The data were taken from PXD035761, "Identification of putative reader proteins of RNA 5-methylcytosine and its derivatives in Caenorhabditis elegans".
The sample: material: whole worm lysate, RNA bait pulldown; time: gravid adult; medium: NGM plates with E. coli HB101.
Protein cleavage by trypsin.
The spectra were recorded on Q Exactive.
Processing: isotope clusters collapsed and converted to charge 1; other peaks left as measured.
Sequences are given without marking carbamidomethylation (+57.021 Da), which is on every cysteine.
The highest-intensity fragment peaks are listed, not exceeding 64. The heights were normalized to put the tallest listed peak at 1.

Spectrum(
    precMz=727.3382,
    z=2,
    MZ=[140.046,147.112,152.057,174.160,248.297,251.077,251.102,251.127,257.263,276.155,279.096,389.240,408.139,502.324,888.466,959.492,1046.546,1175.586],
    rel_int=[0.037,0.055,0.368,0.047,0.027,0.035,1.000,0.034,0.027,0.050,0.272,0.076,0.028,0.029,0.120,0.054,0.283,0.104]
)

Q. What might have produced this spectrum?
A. DYESAEQELLEK
Certainty: very high, 99%

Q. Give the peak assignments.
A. a2 251.10 | y9 1046.55 | b2 279.10 | y7 888.47 | y10 1175.59 | y3 389.24 | y1 147.11 | y8 959.49 | y2 276.16 | y4 502.32 | b3 408.14

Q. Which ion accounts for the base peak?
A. The peak at m/z 251.102 is assigned to a2, which represents the first 2 residues (DY), charge 1+, minus CO.

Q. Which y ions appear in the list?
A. y1, y2, y3, y4, y7, y8, y9 and y10.